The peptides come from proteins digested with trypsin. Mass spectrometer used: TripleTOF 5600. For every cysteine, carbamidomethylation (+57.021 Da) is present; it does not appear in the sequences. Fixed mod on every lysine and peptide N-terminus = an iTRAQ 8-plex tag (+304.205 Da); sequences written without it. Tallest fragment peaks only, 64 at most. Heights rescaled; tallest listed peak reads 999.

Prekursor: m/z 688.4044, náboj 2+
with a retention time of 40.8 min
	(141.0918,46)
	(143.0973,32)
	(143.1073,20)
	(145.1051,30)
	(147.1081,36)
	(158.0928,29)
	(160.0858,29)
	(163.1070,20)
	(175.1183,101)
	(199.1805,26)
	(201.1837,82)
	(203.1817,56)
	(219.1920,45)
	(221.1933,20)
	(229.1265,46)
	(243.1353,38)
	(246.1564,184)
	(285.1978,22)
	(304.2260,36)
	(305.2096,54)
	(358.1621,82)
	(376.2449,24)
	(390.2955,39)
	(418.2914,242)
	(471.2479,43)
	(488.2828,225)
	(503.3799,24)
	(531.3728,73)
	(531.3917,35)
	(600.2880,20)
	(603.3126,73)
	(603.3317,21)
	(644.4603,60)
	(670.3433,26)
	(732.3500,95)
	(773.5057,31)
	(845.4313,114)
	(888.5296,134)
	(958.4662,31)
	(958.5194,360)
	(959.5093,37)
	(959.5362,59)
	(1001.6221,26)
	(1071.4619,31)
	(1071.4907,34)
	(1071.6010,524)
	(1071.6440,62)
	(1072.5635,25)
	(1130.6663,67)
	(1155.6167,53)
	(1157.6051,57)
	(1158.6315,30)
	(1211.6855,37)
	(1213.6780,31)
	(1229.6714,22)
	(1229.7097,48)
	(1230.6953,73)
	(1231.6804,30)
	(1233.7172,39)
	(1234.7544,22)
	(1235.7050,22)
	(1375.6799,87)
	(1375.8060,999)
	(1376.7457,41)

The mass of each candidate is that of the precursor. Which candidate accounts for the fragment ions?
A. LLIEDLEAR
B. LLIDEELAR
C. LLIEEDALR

A fits best.

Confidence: confident, 99%
Peak identities:
* 158.09 = y1-NH3
* 175.12 = y1
* 229.13 = y2-NH3
* 246.16 = y2
* 305.21 = whole tag
* 358.16 = y6-NH3++
* 390.30 = a1
* 418.29 = b1
* 471.25 = y4-NH3
* 488.28 = y4
* 503.38 = a2
* 531.37 = b2
* 603.31 = y5
* 644.46 = b3
* 732.35 = y6
* 773.51 = b4
* 845.43 = y7
* 888.53 = b5
* 958.52 = y8
* 1001.62 = b6
* 1130.67 = b7
* 1375.81 = p